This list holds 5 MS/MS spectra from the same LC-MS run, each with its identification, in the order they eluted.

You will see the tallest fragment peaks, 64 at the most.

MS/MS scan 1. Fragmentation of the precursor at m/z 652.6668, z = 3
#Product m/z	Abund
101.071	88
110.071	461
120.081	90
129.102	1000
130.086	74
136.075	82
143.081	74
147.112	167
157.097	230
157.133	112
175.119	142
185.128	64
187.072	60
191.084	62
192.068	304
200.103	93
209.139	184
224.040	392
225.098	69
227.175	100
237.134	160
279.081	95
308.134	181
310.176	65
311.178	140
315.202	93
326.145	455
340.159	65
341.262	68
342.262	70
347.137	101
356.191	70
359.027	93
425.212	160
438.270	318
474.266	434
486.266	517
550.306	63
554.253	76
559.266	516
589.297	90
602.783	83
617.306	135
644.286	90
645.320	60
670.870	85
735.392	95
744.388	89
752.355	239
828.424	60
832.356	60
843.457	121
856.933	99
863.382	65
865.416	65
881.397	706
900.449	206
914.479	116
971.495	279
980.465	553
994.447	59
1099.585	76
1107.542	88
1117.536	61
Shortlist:
1. GVSGGEEGALKGPSIMPGGQK (confidence 99%)
Cleavages seen: 11 of 20
Order not shown by the fragments: G1-V2, G5-E6, G8-L10, P13-I15, P17-Q20
Assigned peaks: imm Q (101.07), a2 (129.10), y1-NH3 (130.09), y1 (147.11), b2 (157.10), b5-H2O (340.16), y5 (486.27), y6 (617.31), y14^2+ (670.87), y15^2+ (735.39), y17^2+ (828.42), y18^2+ (856.93), y19^2+ (900.45), y9 (914.48), y10 (971.50), y11 (1099.59)

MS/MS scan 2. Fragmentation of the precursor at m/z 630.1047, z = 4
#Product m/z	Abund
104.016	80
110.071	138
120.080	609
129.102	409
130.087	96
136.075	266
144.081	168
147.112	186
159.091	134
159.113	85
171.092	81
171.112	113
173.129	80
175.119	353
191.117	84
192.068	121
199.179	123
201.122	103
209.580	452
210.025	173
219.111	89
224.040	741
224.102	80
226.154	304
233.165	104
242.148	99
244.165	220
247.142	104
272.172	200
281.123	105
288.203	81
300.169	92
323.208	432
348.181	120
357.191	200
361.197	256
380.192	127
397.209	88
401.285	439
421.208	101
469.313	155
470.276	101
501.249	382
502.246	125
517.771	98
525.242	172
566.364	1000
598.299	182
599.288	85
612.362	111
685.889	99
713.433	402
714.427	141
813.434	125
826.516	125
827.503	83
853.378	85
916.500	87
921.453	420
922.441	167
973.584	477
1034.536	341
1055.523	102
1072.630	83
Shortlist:
1. KPTC[+71.0371]PPPELLGGPSVFIFPPKPK (confidence 90%)
Assigned peaks: imm F (120.08), y1-H2O (129.10), y1-NH3 (130.09), y1 (147.11), int. LG (171.11), b2 (226.15), y2 (244.17), int. VF (247.14), int. PPK (323.21), b6^2+ (348.18), int. PPPE (421.21), y4 (469.31), int. FPPK (470.28), b4 (501.25), b9^2+ (517.77), y5 (566.36), b5 (598.30), y13^2+ (685.89), y6 (713.43), y7 (826.52), b8 (921.45), y8 (973.58), b9 (1034.54)

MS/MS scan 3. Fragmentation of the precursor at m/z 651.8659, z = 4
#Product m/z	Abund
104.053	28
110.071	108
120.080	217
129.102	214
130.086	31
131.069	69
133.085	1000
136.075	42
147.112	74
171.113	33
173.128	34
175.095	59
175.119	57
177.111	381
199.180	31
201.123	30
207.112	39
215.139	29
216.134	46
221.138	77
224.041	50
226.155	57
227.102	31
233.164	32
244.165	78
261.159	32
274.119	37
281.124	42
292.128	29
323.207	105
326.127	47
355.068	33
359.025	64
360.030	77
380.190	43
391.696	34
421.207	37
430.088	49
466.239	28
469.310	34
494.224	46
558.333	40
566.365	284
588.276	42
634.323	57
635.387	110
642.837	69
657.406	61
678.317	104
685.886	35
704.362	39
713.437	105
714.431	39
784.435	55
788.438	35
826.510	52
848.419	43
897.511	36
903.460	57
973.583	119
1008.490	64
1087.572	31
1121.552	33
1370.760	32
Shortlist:
1. SKPTC[+71.0371]PPPELLGGPSVFIFPPKPK (confidence 90%)
Assigned peaks: imm F (120.08), y1-H2O (129.10), y1-NH3 (130.09), y1 (147.11), b2 (216.13), y2-H2O (226.16), y2 (244.17), int. PPK (323.21), b7^2+ (391.70), int. PPPE (421.21), y4 (469.31), y5 (566.37), b5 (588.28), y13^2+ (685.89), y6 (713.44), y7 (826.51), y8 (973.58), b9 (1008.49), y20-NH3^2+ (1087.57), b10 (1121.55), y13 (1370.76)

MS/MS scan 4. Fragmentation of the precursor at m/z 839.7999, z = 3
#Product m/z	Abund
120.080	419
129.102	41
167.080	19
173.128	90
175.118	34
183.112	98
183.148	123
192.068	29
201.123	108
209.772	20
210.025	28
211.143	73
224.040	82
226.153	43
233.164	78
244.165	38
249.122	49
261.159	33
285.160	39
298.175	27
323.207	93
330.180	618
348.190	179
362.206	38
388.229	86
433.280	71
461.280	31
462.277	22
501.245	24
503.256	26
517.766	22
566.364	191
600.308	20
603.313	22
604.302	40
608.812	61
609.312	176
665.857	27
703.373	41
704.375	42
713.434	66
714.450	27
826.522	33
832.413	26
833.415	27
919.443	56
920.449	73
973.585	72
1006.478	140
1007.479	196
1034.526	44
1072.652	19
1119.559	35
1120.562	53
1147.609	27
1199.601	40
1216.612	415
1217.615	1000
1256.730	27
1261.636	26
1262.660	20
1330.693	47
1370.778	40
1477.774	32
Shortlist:
1. KPTC[+71.0371]PPPELLGGPSVFIFPPKPK (confidence 90%)
Assigned peaks: imm F (120.08), y1-H2O (129.10), b2 (226.15), y2 (244.17), b4 (501.25), b9^2+ (517.77), y5 (566.36), y6 (713.43), y7 (826.52), y8 (973.59), b9 (1034.53), y9 (1072.65), b10 (1147.61), y11 (1256.73), b12 (1261.64), y13 (1370.78)

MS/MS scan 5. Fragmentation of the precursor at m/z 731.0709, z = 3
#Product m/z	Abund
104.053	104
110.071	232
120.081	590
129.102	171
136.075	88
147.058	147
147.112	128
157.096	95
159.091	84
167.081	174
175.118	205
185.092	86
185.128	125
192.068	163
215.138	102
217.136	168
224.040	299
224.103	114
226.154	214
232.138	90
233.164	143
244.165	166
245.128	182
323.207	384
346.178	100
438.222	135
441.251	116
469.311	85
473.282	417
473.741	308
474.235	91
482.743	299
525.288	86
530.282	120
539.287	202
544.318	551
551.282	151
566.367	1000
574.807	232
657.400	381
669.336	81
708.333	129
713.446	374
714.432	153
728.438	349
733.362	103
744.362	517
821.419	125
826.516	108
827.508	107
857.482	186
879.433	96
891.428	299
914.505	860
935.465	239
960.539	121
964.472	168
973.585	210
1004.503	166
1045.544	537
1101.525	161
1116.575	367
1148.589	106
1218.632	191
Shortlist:
1. C[+71.0371]PPPELLGGPSVFIFPPKPK (confidence 90%)
Assigned peaks: imm F (120.08), y1-H2O (129.10), a1 (147.06), y1 (147.11), y2-H2O (226.15), y2 (244.17), int. PPK (323.21), y4 (469.31), y5 (566.37), b6 (708.33), b7 (821.42), y7 (826.52), b9 (935.47), y18^2+ (960.54), y8 (973.59), b11-H2O (1101.53), b12 (1218.63)

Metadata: Digested with trypsin. The data come from Q Exactive HF.